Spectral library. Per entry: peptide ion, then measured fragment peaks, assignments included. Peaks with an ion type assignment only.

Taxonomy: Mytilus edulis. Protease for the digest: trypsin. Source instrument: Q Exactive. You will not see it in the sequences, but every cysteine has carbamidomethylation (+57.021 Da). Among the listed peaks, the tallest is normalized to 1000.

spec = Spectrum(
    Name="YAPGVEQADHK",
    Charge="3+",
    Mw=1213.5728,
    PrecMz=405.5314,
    productMz=[84.0446, 84.0810, 101.0711, 102.0551, 110.0712, 127.0863, 129.1020, 130.0859, 136.0753, 147.1125, 155.0811, 207.1122, 226.1178, 235.1060, 253.0925, 254.1483, 266.1601, 284.1713, 383.1899, 399.1970, 452.2243, 470.2345, 490.7398, 581.2585, 709.3177, 727.3319, 865.4065, 883.4250],
    RelativeIntensity=[143, 302, 74, 79, 220, 47, 354, 145, 1000, 179, 200, 343, 48, 69, 34, 89, 90, 178, 71, 38, 42, 321, 58, 47, 62, 62, 43, 102],
    annotation=["imm(E-18)", "imm(K-17)", "imm(Q)", "imm(E)", "imm(H)", "int PG-28", "y1-18", "y1-17", "imm(Y)", "y1", "int PG", "a2", "int APG", "b2", "int DH", "int PGV", "y2-18", "y2", "int PGVE", "y3", "y4-18", "y4", "y9^2", "y5-17", "y6-18", "y6", "y8-18", "y8"]
)
Est. probability: 99%

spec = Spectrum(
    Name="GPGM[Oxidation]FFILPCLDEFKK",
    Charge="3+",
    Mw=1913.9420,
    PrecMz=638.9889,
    productMz=[147.1124, 155.0807, 212.1019, 230.0945, 246.1250, 258.0891, 274.1200, 275.2076, 276.1699, 295.1411, 302.1165, 358.1602, 359.1348, 371.1740, 389.1485, 392.1433, 408.2251, 422.2740, 449.1840, 486.2003, 506.2016, 518.1917, 518.7589, 533.3052, 551.3162, 589.2750, 596.2510, 615.2421, 625.2796, 635.2643, 653.2725, 666.3433, 702.3577, 738.3609, 748.3475, 766.3562, 779.4290, 815.4446, 879.4397, 939.4544, 1036.5088, 1149.5962],
    RelativeIntensity=[115, 87, 52, 165, 67, 227, 66, 99, 97, 116, 153, 79, 143, 107, 104, 58, 35, 121, 60, 258, 139, 71, 304, 70, 89, 251, 59, 173, 91, 64, 302, 190, 272, 168, 104, 378, 262, 111, 73, 340, 1000, 120],
    annotation=["y1", "b2", "b3", "int PC-28", "int CL-28", "int PC", "int CL", "y2", "int FK", "b4-64", "int PGM[Oxidation]", "int LDE", "b4", "int LPC", "int CLD", "int DEF", "int FFI", "y3", "int PGM[Oxidation]F", "int PCLD", "b5", "int CLDE", "y8^2", "y4-18", "y4", "b6-64", "int PGM[Oxidation]FF", "int PCLDE", "a6", "b6-18", "b6", "y5", "b7-64", "a7", "b7-18", "b7", "y6", "b8-64", "b8", "y7", "y8", "y9"]
)
Est. probability: 98%

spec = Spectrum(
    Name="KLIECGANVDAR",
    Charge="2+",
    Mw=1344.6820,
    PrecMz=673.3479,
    productMz=[101.1068, 102.0551, 175.1179, 242.1850, 246.1550, 355.2682, 574.2946, 645.3274, 702.3494, 862.3777, 991.4172, 1100.5386, 1104.5125, 1217.5928],
    RelativeIntensity=[86, 180, 497, 100, 1000, 94, 106, 92, 348, 483, 493, 98, 721, 310],
    annotation=["a1", "imm(E)", "y1", "b2", "y2", "b3", "y5", "y6", "y7", "y8", "y9", "b10", "y10", "y11"]
)
Est. probability: 99%